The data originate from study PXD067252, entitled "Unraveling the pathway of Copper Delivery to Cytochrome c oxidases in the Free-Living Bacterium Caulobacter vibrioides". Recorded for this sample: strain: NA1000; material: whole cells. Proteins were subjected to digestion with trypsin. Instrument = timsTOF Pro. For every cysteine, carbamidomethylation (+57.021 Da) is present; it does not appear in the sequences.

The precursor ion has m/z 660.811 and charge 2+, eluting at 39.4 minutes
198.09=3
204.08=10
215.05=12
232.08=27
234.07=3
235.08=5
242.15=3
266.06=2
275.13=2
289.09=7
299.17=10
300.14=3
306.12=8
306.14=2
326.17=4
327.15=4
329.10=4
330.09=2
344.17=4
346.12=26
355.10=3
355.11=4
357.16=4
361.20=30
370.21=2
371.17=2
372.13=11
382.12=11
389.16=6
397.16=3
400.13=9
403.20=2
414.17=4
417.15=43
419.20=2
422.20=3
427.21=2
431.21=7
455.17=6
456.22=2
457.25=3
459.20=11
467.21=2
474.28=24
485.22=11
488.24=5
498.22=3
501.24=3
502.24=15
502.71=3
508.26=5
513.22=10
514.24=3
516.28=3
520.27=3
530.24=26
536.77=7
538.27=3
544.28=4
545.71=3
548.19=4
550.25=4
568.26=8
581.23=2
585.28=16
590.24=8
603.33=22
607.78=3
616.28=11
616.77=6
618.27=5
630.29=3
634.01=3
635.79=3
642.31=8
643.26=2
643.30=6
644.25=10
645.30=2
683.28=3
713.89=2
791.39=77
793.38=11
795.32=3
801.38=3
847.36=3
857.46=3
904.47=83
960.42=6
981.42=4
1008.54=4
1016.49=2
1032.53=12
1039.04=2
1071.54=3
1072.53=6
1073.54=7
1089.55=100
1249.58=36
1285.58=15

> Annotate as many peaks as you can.
204.08 [a2]; 232.08 [b2]; 242.15 [int(QL)]; 289.09 [b3]; 299.17 [int(GQL)]; 344.17 [y2-NH3]; 346.12 [int(CGQ)]; 361.20 [y2]; 389.16 [a4]; 400.13 [b4-NH3]; 417.15 [b4]; 457.25 [y3-NH3]; 459.20 [int(CGQL)]; 474.28 [y3]; 508.26 [y8-NH3++]; 513.22 [b5-NH3]; 530.24 [b5]; 536.77 [y9-NH3++]; 603.33 [y4]; 616.28 [y10-H2O++]; 616.77 [y10-NH3++]; 643.26 [b6-H2O]; 644.25 [b6-NH3]; 791.39 [y6]; 904.47 [y7]; 960.42 [b9]; 1032.53 [y8]; 1071.54 [y9-H2O]; 1072.53 [y9-NH3]; 1073.54 [y9-NH3 iso1]; 1089.55 [y9]; 1249.58 [y10]

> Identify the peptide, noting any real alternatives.
ACGQLMGELWR
Probability: 0.99
Alternative assignments: -

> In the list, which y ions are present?
y2, y3, y4, y6, y7, y8, y9 and y10.

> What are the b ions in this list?
b2, b3, b4, b5 and b9.

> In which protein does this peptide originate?
N-succinylglutamate 5-semialdehyde dehydrogenase 1 (astD1, Q9AAL5), residues 164 to 174.

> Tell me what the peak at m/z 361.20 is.
m/z 361.20 is assigned as y2, that is, the last 2 residues (WR), charge 1+.